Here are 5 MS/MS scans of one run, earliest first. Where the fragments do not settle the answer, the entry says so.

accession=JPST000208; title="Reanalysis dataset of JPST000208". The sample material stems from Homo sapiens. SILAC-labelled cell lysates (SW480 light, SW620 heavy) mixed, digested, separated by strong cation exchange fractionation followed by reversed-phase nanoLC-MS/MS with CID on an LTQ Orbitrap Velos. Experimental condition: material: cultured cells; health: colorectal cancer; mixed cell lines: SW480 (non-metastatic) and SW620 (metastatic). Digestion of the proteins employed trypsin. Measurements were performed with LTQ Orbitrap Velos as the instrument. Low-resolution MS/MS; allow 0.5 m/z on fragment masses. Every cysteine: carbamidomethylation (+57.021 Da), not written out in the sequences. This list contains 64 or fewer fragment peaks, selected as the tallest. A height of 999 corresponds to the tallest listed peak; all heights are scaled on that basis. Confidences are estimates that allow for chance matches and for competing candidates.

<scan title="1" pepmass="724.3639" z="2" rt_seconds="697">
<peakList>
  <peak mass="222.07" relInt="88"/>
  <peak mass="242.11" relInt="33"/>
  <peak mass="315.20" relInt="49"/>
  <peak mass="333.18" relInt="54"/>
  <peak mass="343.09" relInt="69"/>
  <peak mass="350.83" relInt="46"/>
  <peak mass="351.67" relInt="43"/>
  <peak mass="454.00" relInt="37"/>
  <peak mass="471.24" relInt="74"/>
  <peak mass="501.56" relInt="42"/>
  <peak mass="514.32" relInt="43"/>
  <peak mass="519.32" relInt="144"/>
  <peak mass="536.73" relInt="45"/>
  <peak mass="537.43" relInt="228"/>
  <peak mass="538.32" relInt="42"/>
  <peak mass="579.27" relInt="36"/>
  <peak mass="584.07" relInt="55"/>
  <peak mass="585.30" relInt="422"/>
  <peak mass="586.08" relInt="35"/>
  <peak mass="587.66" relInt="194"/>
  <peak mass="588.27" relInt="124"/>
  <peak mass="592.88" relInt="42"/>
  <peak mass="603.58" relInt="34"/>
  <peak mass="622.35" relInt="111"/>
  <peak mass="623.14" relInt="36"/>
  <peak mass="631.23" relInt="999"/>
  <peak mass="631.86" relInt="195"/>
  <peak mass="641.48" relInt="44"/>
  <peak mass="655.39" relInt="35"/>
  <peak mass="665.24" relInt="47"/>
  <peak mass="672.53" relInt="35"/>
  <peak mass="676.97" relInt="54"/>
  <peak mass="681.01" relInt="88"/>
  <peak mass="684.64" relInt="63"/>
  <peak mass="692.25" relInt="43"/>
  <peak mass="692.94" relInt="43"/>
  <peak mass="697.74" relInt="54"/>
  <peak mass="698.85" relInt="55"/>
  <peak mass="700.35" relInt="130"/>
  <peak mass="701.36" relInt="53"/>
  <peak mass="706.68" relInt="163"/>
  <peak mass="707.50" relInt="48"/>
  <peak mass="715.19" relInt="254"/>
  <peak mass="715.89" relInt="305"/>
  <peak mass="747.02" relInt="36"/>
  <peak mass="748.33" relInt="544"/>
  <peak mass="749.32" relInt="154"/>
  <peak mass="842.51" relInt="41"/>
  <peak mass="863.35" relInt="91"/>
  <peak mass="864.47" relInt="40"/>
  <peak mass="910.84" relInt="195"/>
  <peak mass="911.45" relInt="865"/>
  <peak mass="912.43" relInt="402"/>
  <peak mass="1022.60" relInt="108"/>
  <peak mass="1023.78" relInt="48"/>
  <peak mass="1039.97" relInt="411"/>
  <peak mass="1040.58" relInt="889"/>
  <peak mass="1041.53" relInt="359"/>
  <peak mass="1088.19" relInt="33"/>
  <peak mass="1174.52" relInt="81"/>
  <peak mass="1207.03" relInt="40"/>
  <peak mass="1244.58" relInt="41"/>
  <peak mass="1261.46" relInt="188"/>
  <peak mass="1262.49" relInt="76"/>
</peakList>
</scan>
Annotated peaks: none
Peptide candidates: not identified

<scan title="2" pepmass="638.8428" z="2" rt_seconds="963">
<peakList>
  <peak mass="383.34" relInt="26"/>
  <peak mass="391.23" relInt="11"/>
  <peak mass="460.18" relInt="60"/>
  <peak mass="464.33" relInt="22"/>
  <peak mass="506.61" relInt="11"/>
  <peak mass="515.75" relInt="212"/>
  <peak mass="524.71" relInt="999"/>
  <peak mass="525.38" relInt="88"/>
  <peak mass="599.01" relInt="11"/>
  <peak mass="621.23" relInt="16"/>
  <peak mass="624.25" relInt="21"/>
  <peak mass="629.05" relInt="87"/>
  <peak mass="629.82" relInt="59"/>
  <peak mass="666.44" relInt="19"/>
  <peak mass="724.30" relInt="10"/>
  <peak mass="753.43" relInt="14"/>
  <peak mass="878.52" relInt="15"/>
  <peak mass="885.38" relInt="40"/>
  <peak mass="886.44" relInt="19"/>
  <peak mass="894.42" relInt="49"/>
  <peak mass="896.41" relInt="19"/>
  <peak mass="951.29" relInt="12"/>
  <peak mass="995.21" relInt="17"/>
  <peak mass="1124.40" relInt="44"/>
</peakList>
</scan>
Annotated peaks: 383.34 -> b3, 525.38 -> a5, 624.25 -> b6, 753.43 -> b7-H2O, 894.42 -> y8
Peptide candidates:
1. LIRGLAM[+15.9949]EDSR (0.80)

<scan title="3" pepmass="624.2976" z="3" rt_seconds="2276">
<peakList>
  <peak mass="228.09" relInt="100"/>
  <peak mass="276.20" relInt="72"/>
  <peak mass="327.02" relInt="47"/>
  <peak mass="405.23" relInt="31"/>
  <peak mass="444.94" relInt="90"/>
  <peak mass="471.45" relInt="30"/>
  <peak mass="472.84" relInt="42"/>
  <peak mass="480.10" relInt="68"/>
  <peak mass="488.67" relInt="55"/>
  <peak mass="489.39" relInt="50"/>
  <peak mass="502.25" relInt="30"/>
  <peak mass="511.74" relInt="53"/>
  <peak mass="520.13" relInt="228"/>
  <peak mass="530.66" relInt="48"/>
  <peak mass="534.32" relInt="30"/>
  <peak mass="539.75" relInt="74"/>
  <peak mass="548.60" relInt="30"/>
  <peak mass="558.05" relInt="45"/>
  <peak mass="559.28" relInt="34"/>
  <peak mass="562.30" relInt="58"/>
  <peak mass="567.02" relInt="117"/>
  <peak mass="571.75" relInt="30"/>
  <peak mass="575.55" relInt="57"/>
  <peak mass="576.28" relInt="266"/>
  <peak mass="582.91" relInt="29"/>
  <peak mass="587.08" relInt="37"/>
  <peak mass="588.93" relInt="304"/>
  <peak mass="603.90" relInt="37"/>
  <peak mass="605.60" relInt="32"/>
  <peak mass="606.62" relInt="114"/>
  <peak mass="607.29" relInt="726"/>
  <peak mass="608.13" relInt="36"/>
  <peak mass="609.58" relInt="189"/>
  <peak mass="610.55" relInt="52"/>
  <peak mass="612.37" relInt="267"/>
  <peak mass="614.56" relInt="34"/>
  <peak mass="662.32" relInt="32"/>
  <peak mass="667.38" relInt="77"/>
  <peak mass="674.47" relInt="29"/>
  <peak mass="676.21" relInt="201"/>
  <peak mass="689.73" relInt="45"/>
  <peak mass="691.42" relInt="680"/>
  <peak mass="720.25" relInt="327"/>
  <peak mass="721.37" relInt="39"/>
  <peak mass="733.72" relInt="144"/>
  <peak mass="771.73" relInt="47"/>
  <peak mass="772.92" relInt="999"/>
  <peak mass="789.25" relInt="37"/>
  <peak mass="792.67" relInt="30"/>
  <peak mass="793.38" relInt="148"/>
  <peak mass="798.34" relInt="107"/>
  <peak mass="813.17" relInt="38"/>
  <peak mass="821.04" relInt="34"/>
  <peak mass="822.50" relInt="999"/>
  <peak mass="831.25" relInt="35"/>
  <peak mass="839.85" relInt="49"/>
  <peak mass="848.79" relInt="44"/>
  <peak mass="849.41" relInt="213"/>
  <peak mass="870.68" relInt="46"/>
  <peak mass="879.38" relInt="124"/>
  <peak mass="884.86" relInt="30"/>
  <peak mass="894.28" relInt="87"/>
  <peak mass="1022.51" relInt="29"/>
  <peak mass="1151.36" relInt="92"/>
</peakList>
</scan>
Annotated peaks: 276.20 -> y2, 405.23 -> y3, 489.39 -> y8++, 502.25 -> y4-H2O, 511.74 -> b9++, 520.13 -> y4, 539.75 -> y9++, 576.28 -> b10++, 588.93 -> y10++, 607.29 -> y5, 608.13 -> y5 isotope, 676.21 -> b6-H2O or b12++, 720.25 -> y6, 721.37 -> y6 isotope, 733.72 -> b13++, 793.38 -> b7, 798.34 -> b14++, 831.25 -> y7-H2O, 849.41 -> y7, 894.28 -> b8, 1022.51 -> b9, 1151.36 -> b10
Peptide candidates:
1. SFKSDEVTQEISDETR (0.99)
Formula: C77H123N21O33
Theoretical neutral mass: 1869.8592 Da
Precursor error: +6.3 ppm
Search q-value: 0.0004
Protein's organism: Homo sapiens
Stretches of unproven order: S1-E6, T15-R16

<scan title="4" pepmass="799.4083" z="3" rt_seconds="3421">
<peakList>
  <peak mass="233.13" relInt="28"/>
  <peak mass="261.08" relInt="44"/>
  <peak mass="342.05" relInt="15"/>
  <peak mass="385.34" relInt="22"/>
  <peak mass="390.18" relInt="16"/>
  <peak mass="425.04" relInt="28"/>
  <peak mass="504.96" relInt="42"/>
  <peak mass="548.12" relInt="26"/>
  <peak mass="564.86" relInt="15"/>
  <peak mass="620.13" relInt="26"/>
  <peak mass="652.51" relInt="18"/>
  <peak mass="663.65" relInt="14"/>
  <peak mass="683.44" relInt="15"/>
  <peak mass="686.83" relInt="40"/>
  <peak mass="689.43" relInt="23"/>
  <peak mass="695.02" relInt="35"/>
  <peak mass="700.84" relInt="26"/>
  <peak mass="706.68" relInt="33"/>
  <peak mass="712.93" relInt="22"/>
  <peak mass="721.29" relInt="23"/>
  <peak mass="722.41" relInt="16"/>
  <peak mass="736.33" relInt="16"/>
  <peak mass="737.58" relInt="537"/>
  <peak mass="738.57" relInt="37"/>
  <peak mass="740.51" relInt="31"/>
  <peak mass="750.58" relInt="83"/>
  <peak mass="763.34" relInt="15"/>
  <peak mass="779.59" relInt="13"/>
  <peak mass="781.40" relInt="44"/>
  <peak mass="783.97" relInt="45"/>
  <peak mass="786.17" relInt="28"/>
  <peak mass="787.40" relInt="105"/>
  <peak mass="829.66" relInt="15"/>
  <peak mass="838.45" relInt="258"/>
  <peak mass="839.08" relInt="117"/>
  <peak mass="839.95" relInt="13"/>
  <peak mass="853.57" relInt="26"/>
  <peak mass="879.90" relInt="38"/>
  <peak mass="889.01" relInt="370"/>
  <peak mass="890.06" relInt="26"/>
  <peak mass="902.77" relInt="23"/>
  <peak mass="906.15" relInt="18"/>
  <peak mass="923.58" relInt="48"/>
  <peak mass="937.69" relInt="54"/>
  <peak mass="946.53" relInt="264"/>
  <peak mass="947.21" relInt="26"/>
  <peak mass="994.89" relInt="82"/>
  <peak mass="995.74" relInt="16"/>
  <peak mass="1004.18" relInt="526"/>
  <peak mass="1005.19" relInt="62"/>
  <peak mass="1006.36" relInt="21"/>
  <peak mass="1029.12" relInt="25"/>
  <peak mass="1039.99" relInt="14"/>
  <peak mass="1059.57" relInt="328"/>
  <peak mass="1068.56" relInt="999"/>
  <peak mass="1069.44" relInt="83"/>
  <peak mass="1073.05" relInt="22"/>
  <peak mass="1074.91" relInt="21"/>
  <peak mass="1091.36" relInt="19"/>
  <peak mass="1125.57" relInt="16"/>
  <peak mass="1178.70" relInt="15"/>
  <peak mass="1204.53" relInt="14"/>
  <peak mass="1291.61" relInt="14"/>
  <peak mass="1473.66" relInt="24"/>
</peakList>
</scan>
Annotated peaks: 233.13 -> a2, 261.08 -> b2, 385.34 -> y3, 620.13 -> b5, 712.93 -> y20+++, 721.29 -> b6, 737.58 -> y14++, 740.51 -> y7, 750.58 -> y21+++, 838.45 -> y16++, 853.57 -> y8, 889.01 -> y17++, 923.58 -> b8, 946.53 -> y18++, 994.89 -> y19-H2O++, 1004.18 -> y19++, 1059.57 -> y20-H2O++, 1068.56 -> y20++, 1473.66 -> y14
Peptide candidates:
1. FLEDDTSDPTYTSALGGKIPIR (0.90)
Formula: C106H166N26O37
Theoretical neutral mass: 2395.1907 Da
Precursor error: +5.1 ppm
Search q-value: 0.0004
Protein's organism: Homo sapiens
Stretches of unproven order: S7-D8, P9-A14, G16-I19, P20-R22

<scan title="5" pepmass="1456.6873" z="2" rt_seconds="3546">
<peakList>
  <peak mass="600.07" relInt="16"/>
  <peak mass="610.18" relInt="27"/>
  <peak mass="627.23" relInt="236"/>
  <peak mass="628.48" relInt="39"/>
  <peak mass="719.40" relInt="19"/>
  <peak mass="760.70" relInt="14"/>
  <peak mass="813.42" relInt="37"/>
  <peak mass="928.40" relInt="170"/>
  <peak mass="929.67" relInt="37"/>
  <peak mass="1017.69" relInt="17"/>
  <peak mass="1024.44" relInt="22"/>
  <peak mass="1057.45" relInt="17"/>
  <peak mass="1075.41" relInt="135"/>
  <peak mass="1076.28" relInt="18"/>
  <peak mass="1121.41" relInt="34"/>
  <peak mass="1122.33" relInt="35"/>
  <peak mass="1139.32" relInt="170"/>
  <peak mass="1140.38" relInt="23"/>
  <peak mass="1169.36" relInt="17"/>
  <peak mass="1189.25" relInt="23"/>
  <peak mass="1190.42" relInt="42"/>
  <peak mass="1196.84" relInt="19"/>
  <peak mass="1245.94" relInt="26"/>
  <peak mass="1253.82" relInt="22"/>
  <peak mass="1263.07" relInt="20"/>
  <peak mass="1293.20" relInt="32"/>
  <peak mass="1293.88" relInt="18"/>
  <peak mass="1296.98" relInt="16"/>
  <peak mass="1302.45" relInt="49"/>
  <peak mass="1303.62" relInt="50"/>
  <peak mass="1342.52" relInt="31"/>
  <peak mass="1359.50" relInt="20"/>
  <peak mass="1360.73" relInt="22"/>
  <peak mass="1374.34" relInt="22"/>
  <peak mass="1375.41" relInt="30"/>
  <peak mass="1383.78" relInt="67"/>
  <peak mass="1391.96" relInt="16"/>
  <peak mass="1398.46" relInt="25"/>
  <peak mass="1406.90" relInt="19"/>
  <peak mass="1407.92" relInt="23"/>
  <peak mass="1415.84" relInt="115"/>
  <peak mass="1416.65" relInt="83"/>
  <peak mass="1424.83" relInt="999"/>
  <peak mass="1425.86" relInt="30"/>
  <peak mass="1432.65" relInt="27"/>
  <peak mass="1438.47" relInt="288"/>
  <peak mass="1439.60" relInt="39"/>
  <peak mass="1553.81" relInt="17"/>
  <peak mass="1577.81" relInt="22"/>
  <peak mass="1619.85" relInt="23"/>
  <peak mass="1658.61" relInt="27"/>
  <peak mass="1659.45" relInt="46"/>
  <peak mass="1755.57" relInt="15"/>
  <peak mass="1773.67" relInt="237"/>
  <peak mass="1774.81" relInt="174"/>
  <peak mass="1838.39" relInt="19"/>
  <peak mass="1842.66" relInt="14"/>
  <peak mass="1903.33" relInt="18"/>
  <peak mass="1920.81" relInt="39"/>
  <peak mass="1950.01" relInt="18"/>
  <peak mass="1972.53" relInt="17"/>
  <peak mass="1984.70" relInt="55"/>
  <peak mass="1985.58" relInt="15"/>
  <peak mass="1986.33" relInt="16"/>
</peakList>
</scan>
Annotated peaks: 610.18 -> b5-NH3, 627.23 -> b5, 813.42 -> b7, 928.40 -> b8, 1075.41 -> b9, 1076.28 -> b9 isotope, 1121.41 -> y10-H2O, 1122.33 -> y10-NH3, 1139.32 -> y10, 1140.38 -> y10 isotope, 1189.25 -> b10, 1302.45 -> b11, 1303.62 -> b11 isotope, 1342.52 -> b12-NH3, 1359.50 -> b12, 1438.47 -> y13, 1439.60 -> y13 isotope, 1658.61 -> b15, 1773.67 -> b16, 1774.81 -> b16 isotope, 1984.70 -> y18, 1985.58 -> y18 isotope
Peptide candidates:
1. RLLEDGEDFNLGDALDSSNSM[+15.9949]QTIQK (0.90)
Formula: C120H194N34O48S
Theoretical neutral mass: 2911.3505 Da
Precursor error: +3.3 ppm
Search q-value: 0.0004
Protein's organism: Homo sapiens
Stretches of unproven order: R1-D5, G6-E7, A14-L15, S17-K26